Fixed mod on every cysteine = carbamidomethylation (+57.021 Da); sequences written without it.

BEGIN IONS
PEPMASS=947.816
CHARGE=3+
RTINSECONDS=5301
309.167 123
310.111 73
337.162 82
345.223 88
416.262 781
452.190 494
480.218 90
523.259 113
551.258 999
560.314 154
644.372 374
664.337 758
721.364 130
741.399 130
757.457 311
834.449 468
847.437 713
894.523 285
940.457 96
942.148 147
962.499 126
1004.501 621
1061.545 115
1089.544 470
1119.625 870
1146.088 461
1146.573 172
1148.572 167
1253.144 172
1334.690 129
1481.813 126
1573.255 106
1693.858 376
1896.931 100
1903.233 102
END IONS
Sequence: AAGHDVIGLGAGEPDFNTPQHIIDAAVR
Confidence in the match: firm
Other candidates: none
Modifications: none
Formula: C124H193N37O40
Calculated mass: 2840.4206 Da
Matched intensity: 90%
Bond coverage: 15 of 27
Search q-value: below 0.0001
Measured neutral mass: 2840.426 Da
Residues whose order the peaks leave open: A1-H4, G10-A11, G12-E13, P14-D15, F16-T18, P19-Q20, I23-D24, A26-R28
Ions assigned:
309.167: a4
337.162: b4
345.223: y3
416.262: y4
452.190: b5
523.259: a6
551.258: b6
560.314: y10²⁺
644.372: y6
664.337: b7
721.364: b8
741.399: y13²⁺
757.457: y7
834.449: b9
847.437: y15²⁺
894.523: y8
940.457: y17²⁺
942.148: precursor-NH3³⁺
962.499: b11
1004.501: y19²⁺
1089.544: y21²⁺
1119.625: y10
1146.088: y22²⁺
1148.572: b13
1253.144: y24²⁺
1693.858: y15

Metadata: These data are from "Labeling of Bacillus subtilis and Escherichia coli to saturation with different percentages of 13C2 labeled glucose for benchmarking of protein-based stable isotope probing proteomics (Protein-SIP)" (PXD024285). The study covers Escherichia coli and Bacillus subtilis subsp. subtilis 6051-HGW. Conditions of this sample: strain: ATCC 6051; material: cells; medium: Bacillus minimal medium with glucose; treatment: glucose-2-13C labeling; dose: 0% 13C2 glucose (natural abundance). Enzyme: trypsin. Mass spectrometer: Q Exactive Plus. Fragmentation method: HCD.